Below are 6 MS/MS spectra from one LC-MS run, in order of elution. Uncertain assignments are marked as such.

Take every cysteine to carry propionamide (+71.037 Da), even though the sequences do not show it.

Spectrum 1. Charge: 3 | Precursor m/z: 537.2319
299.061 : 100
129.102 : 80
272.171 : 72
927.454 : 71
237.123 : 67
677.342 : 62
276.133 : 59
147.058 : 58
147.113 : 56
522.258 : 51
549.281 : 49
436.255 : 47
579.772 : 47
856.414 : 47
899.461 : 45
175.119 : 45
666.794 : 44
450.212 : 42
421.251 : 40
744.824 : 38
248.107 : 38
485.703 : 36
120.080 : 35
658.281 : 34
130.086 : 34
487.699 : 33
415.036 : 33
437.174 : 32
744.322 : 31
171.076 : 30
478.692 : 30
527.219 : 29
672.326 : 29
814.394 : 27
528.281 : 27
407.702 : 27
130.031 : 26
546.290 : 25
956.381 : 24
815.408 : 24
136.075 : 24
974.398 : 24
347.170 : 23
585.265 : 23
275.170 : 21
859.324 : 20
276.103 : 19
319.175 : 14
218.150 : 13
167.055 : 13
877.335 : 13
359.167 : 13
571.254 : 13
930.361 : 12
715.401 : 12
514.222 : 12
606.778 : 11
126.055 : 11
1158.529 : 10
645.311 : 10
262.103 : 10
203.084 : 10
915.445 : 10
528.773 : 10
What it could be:
- CTCN(+0.98)GATHQVTCR isolated at M+2 (prob. 90%)
Chemical formula: C61H102N22O23S3
Share of listed intensity explained: 28%
Peak labels:
299.061 : 100 "n/a"
129.102 : 80 "n/a"
272.171 : 72 "n/a"
927.454 : 71 "n/a"
237.123 : 67 "n/a"
677.342 : 62 "y5+"
276.133 : 59 "n/a"
147.058 : 58 "a1+"
147.113 : 56 "n/a"
522.258 : 51 "y9++"
549.281 : 49 "y4+"
436.255 : 47 "n/a"
579.772 : 47 "y10++"
856.414 : 47 "n/a"
899.461 : 45 "n/a"
175.119 : 45 "y1+"
666.794 : 44 "y11++"
450.212 : 42 "y3+"
421.251 : 40 "n/a"
744.824 : 38 "n/a"
248.107 : 38 "a2+"
485.703 : 36 "n/a"
120.080 : 35 "n/a"
658.281 : 34 "y11-NH3++"
130.086 : 34 "n/a"
487.699 : 33 "n/a"
415.036 : 33 "n/a"
437.174 : 32 "n/a"
744.322 : 31 "n/a"
171.076 : 30 "n/a"
478.692 : 30 "n/a"
527.219 : 29 "n/a"
672.326 : 29 "n/a"
814.394 : 27 "y6+"
528.281 : 27 "n/a"
407.702 : 27 "y6++"
130.031 : 26 "n/a"
546.290 : 25 "n/a"
956.381 : 24 "n/a"
815.408 : 24 "n/a"
136.075 : 24 "n/a"
974.398 : 24 "n/a"
347.170 : 23 "n/a"
585.265 : 23 "n/a"
275.170 : 21 "n/a"
859.324 : 20 "n/a"
276.103 : 19 "b2+"
319.175 : 14 "n/a"
218.150 : 13 "n/a"
167.055 : 13 "n/a"
877.335 : 13 "n/a"
359.167 : 13 "n/a"
571.254 : 13 "y10-NH3++"
930.361 : 12 "n/a"
715.401 : 12 "n/a"
514.222 : 12 "n/a"
606.778 : 11 "n/a"
126.055 : 11 "n/a"
1158.529 : 10 "y10+"
645.311 : 10 "n/a"
262.103 : 10 "n/a"
203.084 : 10 "n/a"
915.445 : 10 "y7+"
528.773 : 10 "n/a"

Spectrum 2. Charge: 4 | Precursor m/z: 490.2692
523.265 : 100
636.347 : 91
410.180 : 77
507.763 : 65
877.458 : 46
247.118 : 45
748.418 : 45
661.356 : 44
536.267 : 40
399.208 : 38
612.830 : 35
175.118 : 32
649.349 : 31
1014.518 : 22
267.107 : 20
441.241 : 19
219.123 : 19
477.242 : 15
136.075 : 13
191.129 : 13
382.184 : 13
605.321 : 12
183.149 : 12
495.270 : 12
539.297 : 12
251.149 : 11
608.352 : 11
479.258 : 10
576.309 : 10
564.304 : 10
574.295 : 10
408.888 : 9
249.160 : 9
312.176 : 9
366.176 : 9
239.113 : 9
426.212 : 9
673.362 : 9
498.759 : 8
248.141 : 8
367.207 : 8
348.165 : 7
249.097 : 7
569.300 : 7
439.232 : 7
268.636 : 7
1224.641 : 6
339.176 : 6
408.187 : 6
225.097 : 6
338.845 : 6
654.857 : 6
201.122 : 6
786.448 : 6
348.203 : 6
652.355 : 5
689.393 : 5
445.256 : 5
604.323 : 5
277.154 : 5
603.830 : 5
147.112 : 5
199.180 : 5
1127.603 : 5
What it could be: no reliable match

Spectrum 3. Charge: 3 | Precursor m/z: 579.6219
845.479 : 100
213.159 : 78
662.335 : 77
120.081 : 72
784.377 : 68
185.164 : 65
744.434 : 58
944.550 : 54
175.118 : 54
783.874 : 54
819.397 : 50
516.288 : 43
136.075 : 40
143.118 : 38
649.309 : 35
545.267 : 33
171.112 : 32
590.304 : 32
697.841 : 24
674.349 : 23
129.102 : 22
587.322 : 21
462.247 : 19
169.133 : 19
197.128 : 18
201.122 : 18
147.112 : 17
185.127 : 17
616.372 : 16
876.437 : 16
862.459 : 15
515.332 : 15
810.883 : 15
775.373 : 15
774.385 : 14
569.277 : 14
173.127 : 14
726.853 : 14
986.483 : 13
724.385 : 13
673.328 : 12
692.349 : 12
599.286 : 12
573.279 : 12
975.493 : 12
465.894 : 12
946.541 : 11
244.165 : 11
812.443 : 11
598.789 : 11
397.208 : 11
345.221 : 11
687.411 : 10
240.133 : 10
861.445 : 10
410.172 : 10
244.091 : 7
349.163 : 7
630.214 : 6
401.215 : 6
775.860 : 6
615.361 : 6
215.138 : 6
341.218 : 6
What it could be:
- VANEPVLAFTQGSPER, carrying a sodium ion in place of a proton (+21.982 Da) at an undetermined site (prob. 90%)
Peak labels:
845.479 : 100 "n/a"
213.159 : 78 "n/a"
662.335 : 77 "n/a"
120.081 : 72 "imm. F"
784.377 : 68 "y14++ 13C"
185.164 : 65 "n/a"
744.434 : 58 "n/a"
944.550 : 54 "n/a"
175.118 : 54 "y1+"
783.874 : 54 "y14++"
819.397 : 50 "y15++"
516.288 : 43 "n/a"
136.075 : 40 "n/a"
143.118 : 38 "a2+"
649.309 : 35 "n/a"
545.267 : 33 "y5+"
171.112 : 32 "b2+"
590.304 : 32 "n/a"
697.841 : 24 "n/a"
674.349 : 23 "n/a"
129.102 : 22 "n/a"
587.322 : 21 "n/a"
462.247 : 19 "n/a"
169.133 : 19 "n/a"
197.128 : 18 "n/a"
201.122 : 18 "n/a"
147.112 : 17 "n/a"
185.127 : 17 "n/a"
616.372 : 16 "n/a"
876.437 : 16 "n/a"
862.459 : 15 "n/a"
515.332 : 15 "n/a"
810.883 : 15 "y15-NH3++"
775.373 : 15 "y14-NH3++"
774.385 : 14 "y7+"
569.277 : 14 "n/a"
173.127 : 14 "n/a"
726.853 : 14 "y13++"
986.483 : 13 "n/a"
724.385 : 13 "n/a"
673.328 : 12 "y6+"
692.349 : 12 "n/a"
599.286 : 12 "n/a"
573.279 : 12 "n/a"
975.493 : 12 "n/a"
465.894 : 12 "n/a"
946.541 : 11 "n/a"
244.165 : 11 "n/a"
812.443 : 11 "n/a"
598.789 : 11 "n/a"
397.208 : 11 "n/a"
345.221 : 11 "n/a"
687.411 : 10 "n/a"
240.133 : 10 "n/a"
861.445 : 10 "n/a"
410.172 : 10 "n/a"
244.091 : 7 "n/a"
349.163 : 7 "n/a"
630.214 : 6 "n/a"
401.215 : 6 "y3+"
775.860 : 6 "n/a"
615.361 : 6 "n/a"
215.138 : 6 "n/a"
341.218 : 6 "n/a"

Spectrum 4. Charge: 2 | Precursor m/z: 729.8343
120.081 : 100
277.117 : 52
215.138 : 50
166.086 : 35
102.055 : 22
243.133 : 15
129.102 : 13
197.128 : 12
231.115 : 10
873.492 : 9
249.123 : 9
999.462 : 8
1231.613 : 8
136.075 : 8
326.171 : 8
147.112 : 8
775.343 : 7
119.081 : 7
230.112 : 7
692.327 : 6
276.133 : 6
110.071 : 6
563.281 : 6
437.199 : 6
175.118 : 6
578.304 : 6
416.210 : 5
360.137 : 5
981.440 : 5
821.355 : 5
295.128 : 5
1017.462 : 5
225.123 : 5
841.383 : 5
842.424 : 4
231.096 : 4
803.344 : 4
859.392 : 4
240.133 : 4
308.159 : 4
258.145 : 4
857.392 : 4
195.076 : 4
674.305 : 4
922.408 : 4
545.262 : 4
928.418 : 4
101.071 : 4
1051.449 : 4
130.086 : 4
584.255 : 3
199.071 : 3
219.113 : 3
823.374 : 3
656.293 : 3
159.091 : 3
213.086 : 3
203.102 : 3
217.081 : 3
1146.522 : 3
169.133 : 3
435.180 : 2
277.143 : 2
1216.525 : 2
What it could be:
- ELTEEKESAFEF (prob. 99%)
Chemical formula: C65H95N13O25
Precursor mass error: -1.5 ppm
Share of listed intensity explained: 65%
Peak labels:
120.081 : 100 "imm. F"
277.117 : 52 "y2-H2O+"
215.138 : 50 "a2+"
166.086 : 35 "y1+"
102.055 : 22 "a1+"
243.133 : 15 "b2+"
129.102 : 13 "n/a"
197.128 : 12 "n/a"
231.115 : 10 "n/a"
873.492 : 9 "n/a"
249.123 : 9 "n/a"
999.462 : 8 "b9-H2O+"
1231.613 : 8 "n/a"
136.075 : 8 "n/a"
326.171 : 8 "b3-H2O+"
147.112 : 8 "n/a"
775.343 : 7 "n/a"
119.081 : 7 "n/a"
230.112 : 7 "n/a"
692.327 : 6 "n/a"
276.133 : 6 "n/a"
110.071 : 6 "n/a"
563.281 : 6 "n/a"
437.199 : 6 "n/a"
175.118 : 6 "n/a"
578.304 : 6 "n/a"
416.210 : 5 "int. KESA"
360.137 : 5 "int. TEE"
981.440 : 5 "n/a"
821.355 : 5 "n/a"
295.128 : 5 "y2+"
1017.462 : 5 "b9+"
225.123 : 5 "b2-H2O+"
841.383 : 5 "b7-H2O+"
842.424 : 4 "n/a"
231.096 : 4 "int. TE"
803.344 : 4 "n/a"
859.392 : 4 "b7+"
240.133 : 4 "int. EK-H2O"
308.159 : 4 "n/a"
258.145 : 4 "int. EK"
857.392 : 4 "y7+"
195.076 : 4 "n/a"
674.305 : 4 "n/a"
922.408 : 4 "n/a"
545.262 : 4 "n/a"
928.418 : 4 "b8-H2O+"
101.071 : 4 "n/a"
1051.449 : 4 "n/a"
130.086 : 4 "n/a"
584.255 : 3 "b5-H2O+"
199.071 : 3 "int. ES-H2O"
219.113 : 3 "n/a"
823.374 : 3 "n/a"
656.293 : 3 "y11-H2O++"
159.091 : 3 "n/a"
213.086 : 3 "int. TE-H2O"
203.102 : 3 "int. TE-CO"
217.081 : 3 "int. ES"
1146.522 : 3 "b10-H2O+"
169.133 : 3 "n/a"
435.180 : 2 "int. ESAF"
277.143 : 2 "n/a"
1216.525 : 2 "y10+"

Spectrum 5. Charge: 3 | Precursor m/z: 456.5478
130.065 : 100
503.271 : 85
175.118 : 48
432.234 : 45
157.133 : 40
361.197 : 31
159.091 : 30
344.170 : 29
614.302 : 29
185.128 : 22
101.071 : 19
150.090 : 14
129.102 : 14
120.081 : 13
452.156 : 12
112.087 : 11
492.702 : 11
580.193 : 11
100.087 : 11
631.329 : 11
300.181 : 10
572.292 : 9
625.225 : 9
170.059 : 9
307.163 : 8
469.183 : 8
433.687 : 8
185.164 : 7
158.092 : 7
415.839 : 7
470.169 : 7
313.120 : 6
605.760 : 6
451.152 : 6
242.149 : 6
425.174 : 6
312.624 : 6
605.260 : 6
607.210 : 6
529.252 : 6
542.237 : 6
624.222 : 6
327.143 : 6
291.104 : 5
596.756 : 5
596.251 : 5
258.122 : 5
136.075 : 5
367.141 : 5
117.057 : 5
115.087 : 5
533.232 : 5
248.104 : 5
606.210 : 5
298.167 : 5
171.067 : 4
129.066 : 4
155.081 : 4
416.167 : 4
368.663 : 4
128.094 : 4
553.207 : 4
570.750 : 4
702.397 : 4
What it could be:
- LATVGELQAAWR and an iron(III) ion in place of three protons (+52.911 Da), position not fixed by the fragments (prob. 90%)
Peak labels:
130.065 : 100 "n/a"
503.271 : 85 "y4+"
175.118 : 48 "y1+"
432.234 : 45 "y3+"
157.133 : 40 "a2+"
361.197 : 31 "y2+"
159.091 : 30 "imm. W"
344.170 : 29 "y2-NH3+"
614.302 : 29 "y5-NH3+"
185.128 : 22 "b2+"
101.071 : 19 "imm. Q"
150.090 : 14 "n/a"
129.102 : 14 "n/a"
120.081 : 13 "n/a"
452.156 : 12 "n/a"
112.087 : 11 "imm. R-NH3"
492.702 : 11 "n/a"
580.193 : 11 "n/a"
100.087 : 11 "n/a"
631.329 : 11 "y5+"
300.181 : 10 "n/a"
572.292 : 9 "n/a"
625.225 : 9 "n/a"
170.059 : 9 "n/a"
307.163 : 8 "n/a"
469.183 : 8 "n/a"
433.687 : 8 "n/a"
185.164 : 7 "n/a"
158.092 : 7 "y1-NH3+"
415.839 : 7 "n/a"
470.169 : 7 "n/a"
313.120 : 6 "n/a"
605.760 : 6 "n/a"
451.152 : 6 "n/a"
242.149 : 6 "int. LQ"
425.174 : 6 "n/a"
312.624 : 6 "n/a"
605.260 : 6 "n/a"
607.210 : 6 "n/a"
529.252 : 6 "n/a"
542.237 : 6 "n/a"
624.222 : 6 "b6+"
327.143 : 6 "n/a"
291.104 : 5 "n/a"
596.756 : 5 "n/a"
596.251 : 5 "n/a"
258.122 : 5 "int. AW"
136.075 : 5 "n/a"
367.141 : 5 "n/a"
117.057 : 5 "n/a"
115.087 : 5 "n/a"
533.232 : 5 "n/a"
248.104 : 5 "n/a"
606.210 : 5 "b6-H2O+"
298.167 : 5 "n/a"
171.067 : 4 "n/a"
129.066 : 4 "n/a"
155.081 : 4 "n/a"
416.167 : 4 "n/a"
368.663 : 4 "n/a"
128.094 : 4 "n/a"
553.207 : 4 "n/a"
570.750 : 4 "n/a"
702.397 : 4 "n/a"

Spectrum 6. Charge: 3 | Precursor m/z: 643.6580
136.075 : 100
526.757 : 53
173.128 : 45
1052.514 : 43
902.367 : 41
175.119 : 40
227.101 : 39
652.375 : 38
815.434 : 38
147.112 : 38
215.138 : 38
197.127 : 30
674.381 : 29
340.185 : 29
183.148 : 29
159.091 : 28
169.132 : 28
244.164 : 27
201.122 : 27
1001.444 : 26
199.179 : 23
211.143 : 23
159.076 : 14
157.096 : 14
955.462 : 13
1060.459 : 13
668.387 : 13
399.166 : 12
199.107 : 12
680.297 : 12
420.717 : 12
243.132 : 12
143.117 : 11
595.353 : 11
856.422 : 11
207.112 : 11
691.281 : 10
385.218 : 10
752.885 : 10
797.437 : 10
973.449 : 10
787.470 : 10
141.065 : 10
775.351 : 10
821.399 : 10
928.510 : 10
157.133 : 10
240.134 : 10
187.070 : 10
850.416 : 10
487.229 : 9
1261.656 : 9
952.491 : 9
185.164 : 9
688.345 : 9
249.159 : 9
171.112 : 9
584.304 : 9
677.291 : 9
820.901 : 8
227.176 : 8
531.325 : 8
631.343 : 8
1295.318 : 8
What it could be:
- VGNPWDPNVLYGPLHTK, carrying a sodium ion in place of a proton (+21.982 Da) at an undetermined site (prob. 90%)
Peak labels:
136.075 : 100 "imm. Y"
526.757 : 53 "n/a"
173.128 : 45 "n/a"
1052.514 : 43 "n/a"
902.367 : 41 "b8+"
175.119 : 40 "n/a"
227.101 : 39 "n/a"
652.375 : 38 "y6+"
815.434 : 38 "y7+"
147.112 : 38 "y1+"
215.138 : 38 "n/a"
197.127 : 30 "n/a"
674.381 : 29 "n/a"
340.185 : 29 "n/a"
183.148 : 29 "n/a"
159.091 : 28 "imm. W"
169.132 : 28 "n/a"
244.164 : 27 "n/a"
201.122 : 27 "n/a"
1001.444 : 26 "b9+"
199.179 : 23 "n/a"
211.143 : 23 "n/a"
159.076 : 14 "n/a"
157.096 : 14 "b2+"
955.462 : 13 "n/a"
1060.459 : 13 "n/a"
668.387 : 13 "n/a"
399.166 : 12 "n/a"
199.107 : 12 "n/a"
680.297 : 12 "n/a"
420.717 : 12 "n/a"
243.132 : 12 "n/a"
143.117 : 11 "n/a"
595.353 : 11 "y5+"
856.422 : 11 "n/a"
207.112 : 11 "n/a"
691.281 : 10 "b6+"
385.218 : 10 "y3+"
752.885 : 10 "n/a"
797.437 : 10 "y7-H2O+"
973.449 : 10 "a9+"
787.470 : 10 "n/a"
141.065 : 10 "n/a"
775.351 : 10 "n/a"
821.399 : 10 "y14-NH3++"
928.510 : 10 "y8+"
157.133 : 10 "n/a"
240.134 : 10 "n/a"
187.070 : 10 "n/a"
850.416 : 10 "n/a"
487.229 : 9 "n/a"
1261.656 : 9 "n/a"
952.491 : 9 "n/a"
185.164 : 9 "n/a"
688.345 : 9 "y12++"
249.159 : 9 "n/a"
171.112 : 9 "n/a"
584.304 : 9 "n/a"
677.291 : 9 "n/a"
820.901 : 8 "y14-H2O++"
227.176 : 8 "n/a"
531.325 : 8 "n/a"
631.343 : 8 "n/a"
1295.318 : 8 "n/a"

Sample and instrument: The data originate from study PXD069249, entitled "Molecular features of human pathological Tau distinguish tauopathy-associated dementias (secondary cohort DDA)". Biological source: Homo sapiens. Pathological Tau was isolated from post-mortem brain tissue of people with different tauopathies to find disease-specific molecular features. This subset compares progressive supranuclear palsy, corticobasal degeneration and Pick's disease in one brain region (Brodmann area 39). Brain homogenised, sarkosyl-insoluble fraction isolated, FASP digestion with trypsin, C18 desalting; nanoLC (120 min gradient, C18) on Q Exactive, label-free DDA with HCD. Sample details: material: brain tissue, Brodmann area 39; extract: sarkosyl-insoluble fraction; clinical group: progressive supranuclear palsy. The proteins had been digested by trypsin. Tandem mass spectra were obtained on Q Exactive HF by means of HCD fragmentation.